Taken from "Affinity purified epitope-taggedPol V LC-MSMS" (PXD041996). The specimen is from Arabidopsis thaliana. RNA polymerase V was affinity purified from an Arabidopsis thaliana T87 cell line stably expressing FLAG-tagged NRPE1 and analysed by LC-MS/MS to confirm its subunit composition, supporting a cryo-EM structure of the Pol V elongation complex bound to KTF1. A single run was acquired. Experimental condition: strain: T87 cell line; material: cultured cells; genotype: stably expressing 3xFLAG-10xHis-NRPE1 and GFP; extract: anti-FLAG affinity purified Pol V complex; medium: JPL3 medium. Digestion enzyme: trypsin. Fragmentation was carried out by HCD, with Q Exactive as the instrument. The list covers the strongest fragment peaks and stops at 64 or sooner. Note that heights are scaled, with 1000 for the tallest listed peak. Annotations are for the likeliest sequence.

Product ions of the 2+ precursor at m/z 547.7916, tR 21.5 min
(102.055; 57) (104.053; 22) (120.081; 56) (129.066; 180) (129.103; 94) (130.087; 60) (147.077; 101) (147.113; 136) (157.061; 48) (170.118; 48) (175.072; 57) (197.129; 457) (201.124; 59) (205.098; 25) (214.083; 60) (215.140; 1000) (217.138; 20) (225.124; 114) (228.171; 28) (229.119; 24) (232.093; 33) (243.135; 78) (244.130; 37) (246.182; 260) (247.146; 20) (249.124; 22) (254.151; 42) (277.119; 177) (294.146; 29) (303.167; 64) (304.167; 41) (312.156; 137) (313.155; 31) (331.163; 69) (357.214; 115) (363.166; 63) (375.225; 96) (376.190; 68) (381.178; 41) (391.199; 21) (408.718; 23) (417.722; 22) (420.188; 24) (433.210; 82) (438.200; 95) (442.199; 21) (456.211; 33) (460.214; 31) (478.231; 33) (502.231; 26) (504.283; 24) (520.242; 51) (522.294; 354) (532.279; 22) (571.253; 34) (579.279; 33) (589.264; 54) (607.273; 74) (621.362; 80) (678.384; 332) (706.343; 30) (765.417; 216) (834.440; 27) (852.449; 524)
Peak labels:
* 215.140 = a2
* 852.449 = y8
* 522.294 = y4
* 678.384 = y6
* 246.182 = y2
* 765.417 = y7
* 277.119 = internal FE
* 312.156 = b3-H2O
* 147.113 = y1
* 357.214 = y3-H2O
* 225.124 = b2-H2O
* 147.077 = internal SS-CO
* 375.225 = y3
* 129.103 = y1-H2O
* 433.210 = internal GVFE
* 621.362 = y5
* 243.135 = b2
* 331.163 = internal SSGV
* 376.190 = internal VFE
* 130.087 = y1-NH3
* 214.083 = internal SSG-H2O
* 201.124 = internal IS
* 175.072 = internal SS
* 102.055 = a1
* 120.081 = imm. F
* 157.061 = internal SS-H2O
* 304.167 = internal GVF
* 244.130 = internal SGV
* 232.093 = internal SSG
* 456.211 = b5-H2O
* 228.171 = y2-H2O
* 834.440 = y8-H2O
* 504.283 = y4-H2O
* 229.119 = internal EV
* 249.124 = internal FE-CO
* 417.722 = y8-H2O^2
* 391.199 = internal SGVF
* 247.146 = internal VF
Peptide candidates:
  EISSGVFEVK 99%
PTMs: none; Elemental formula: C49H79N11O17; Share of listed intensity explained: 75%; Organism: Arabidopsis thaliana; Termini: one end was not made by the enzyme; Order not shown by the fragments: E1-I2